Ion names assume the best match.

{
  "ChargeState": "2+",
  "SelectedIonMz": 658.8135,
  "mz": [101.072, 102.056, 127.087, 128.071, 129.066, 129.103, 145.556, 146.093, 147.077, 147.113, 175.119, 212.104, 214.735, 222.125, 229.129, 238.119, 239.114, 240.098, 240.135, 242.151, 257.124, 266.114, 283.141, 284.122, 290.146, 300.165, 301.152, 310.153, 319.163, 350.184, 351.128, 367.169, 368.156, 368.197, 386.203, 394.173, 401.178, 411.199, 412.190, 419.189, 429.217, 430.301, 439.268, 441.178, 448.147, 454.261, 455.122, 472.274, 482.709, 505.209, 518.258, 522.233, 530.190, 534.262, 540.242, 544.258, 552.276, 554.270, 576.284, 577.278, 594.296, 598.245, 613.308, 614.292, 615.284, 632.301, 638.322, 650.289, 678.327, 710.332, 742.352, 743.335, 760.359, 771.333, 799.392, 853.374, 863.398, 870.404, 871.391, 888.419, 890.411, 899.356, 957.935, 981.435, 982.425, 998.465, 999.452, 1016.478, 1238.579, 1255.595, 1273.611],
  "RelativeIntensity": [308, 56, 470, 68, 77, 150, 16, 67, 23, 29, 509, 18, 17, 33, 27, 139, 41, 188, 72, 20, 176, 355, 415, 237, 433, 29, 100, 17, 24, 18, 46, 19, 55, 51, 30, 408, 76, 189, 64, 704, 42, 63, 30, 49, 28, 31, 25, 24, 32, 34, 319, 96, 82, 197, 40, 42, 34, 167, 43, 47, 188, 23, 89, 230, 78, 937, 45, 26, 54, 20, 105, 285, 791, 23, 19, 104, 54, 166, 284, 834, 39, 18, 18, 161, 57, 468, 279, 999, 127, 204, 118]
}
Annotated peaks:
| m/z | ion |
|---|---|
| 175.12 | y1 |
| 290.15 | y2 |
| 419.19 | y3 |
| 518.26 | y4 |
| 632.30 | y5 |
| 760.36 | y6 |
| 888.42 | y7 |
| 1016.48 | y8 |
| 594.30 | y9²⁺ |
| 301.15 | b2 |
| 401.18 | y3-H2O |
| 614.29 | y5-H2O |
| 742.35 | y6-H2O |
| 743.34 | y6-NH3 |
| 870.40 | y7-H2O |
| 871.39 | y7-NH3 |
| 998.47 | y8-H2O |
| 999.45 | y8-NH3 |
| 283.14 | b2-H2O |
| 284.12 | b2-NH3 |
| 411.20 | b3-H2O |
| 540.24 | b4-NH3 |
| 102.06 | a1 |
| 229.13 | internal QQ-CO |
| 257.12 | internal QQ |
| 300.17 | internal K[+43.0058]Q |
| 101.07 | imm. Q |
Peptide matches:
* EK[+43.0058]QQQNVEDR [0.90]
Mass error: +0.6 ppm; Share of listed intensity explained: 65%; Stretches of unproven order: none

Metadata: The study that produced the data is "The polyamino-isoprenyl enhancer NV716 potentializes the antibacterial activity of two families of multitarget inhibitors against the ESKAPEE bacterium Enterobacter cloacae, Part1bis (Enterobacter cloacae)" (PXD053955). Species of origin: Enterobacter cloacae. Recorded for this sample: strain: ATCC 23355; material: cell lysate; extract: streptavidin enrichment of click-labelled proteins. The digestion used trypsin. The instrument in this experiment was Q Exactive Plus. Note that fragments of known charge are reported as if singly charged.